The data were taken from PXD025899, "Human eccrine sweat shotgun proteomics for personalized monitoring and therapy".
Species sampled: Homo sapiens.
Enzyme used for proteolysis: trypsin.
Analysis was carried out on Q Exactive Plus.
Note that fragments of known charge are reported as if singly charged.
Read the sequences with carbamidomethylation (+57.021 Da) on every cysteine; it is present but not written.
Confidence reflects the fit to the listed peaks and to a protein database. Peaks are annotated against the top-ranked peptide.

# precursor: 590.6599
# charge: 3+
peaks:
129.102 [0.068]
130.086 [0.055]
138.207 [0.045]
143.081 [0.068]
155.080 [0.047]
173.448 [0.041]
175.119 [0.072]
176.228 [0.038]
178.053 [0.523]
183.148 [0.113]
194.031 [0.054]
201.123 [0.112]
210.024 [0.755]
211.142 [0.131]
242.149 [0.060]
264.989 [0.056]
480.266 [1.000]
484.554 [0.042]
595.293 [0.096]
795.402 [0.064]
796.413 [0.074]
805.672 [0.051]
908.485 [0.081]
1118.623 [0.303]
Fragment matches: 175.119 (y1 +R); 480.266 (y4 +PAH); 595.293 (y5 +D); 795.402 (y7 +SL); 908.485 (y8 +I); 1118.623 (y10 +PL); 143.081 (b2 +AA); 155.080 (GP internal); 183.148 (PL-CO internal); 201.123 (IS internal); 211.142 (PL internal)
Peptide candidates:
1) AAGGLGPGAPLISLDPAHR, 0.90
Modifications: none; Formula: C78H128N24O23; Mass error: -0.3 ppm; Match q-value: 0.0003; Protein match: V-set and immunoglobulin domain-containing protein 10-like (VSIG10L, Q86VR7); Position in protein: 234-252; Protein's organism: Homo sapiens; Measured neutral mass: 1768.958 Da; Cleavage: one end was not made by the enzyme; Order not fixed by the main ion series: G3-A9, P10-L11, S13-L14, P16-H18